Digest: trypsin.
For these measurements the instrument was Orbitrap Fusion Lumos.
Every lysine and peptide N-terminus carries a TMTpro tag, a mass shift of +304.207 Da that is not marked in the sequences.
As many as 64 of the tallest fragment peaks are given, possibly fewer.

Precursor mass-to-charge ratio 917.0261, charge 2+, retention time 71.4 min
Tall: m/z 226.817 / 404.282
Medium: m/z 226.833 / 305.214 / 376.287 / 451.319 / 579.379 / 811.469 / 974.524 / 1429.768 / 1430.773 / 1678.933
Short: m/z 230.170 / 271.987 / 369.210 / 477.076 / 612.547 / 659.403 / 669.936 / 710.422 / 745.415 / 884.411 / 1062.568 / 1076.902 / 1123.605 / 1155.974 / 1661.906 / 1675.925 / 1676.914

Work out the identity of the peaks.
451.319 = y1, 579.379 = y2, 710.422 = y3, 811.469 = y4, 974.524 = y5, 1429.768 = y10, 404.282 = b1, 659.403 = b4, 376.287 = a1, 369.210 = int PSAL, 305.214 = whole tag

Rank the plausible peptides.
VPSALSYTMQK (99%)

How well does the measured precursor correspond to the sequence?
Referenced to the computed m/z of 917.0254, the error is +0.7 ppm.

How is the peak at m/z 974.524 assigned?
m/z 974.524 = y5; the last 5 residues (YTMQK), charge 1+.

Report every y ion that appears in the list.
y1, y2, y3, y4, y5 and y10.

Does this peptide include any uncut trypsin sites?
Missed cleavages: none.